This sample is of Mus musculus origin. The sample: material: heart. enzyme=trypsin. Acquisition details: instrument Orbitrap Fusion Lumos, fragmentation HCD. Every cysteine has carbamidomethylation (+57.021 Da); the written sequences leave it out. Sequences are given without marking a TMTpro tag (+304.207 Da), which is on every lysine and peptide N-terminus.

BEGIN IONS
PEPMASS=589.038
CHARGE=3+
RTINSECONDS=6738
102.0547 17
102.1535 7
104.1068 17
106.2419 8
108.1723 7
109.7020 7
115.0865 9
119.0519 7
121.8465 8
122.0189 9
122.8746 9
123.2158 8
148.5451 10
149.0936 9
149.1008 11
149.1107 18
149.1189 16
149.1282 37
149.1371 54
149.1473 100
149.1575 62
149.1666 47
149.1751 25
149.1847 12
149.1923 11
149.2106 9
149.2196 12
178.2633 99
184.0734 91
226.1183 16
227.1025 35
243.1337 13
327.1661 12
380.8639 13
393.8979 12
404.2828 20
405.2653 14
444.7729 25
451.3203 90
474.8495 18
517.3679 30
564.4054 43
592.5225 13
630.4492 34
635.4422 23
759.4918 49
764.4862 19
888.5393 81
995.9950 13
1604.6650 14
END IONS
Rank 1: VLLEELEALK
Estimated probability: 99%
Modified residues: only the fixed ones; Chemical formula: C69[13C]14H143N13[15N]4O23; Calculated monoisotopic mass: 1764.0894 Da; Matched intensity: 31%; Bonds covered: 9 of 9; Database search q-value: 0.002; From protein: A-kinase anchor protein 9 (Akap9, Q70FJ1); Species: Mus musculus; Precursor neutral mass: 1764.092 Da
Fragment ions: 451.32 = y1, 564.41 = y2, 635.44 = y3, 764.49 = y4, 404.28 = b1, 517.37 = b2, 630.45 = b3, 759.49 = b4, 888.54 = b5, 102.05 = imm E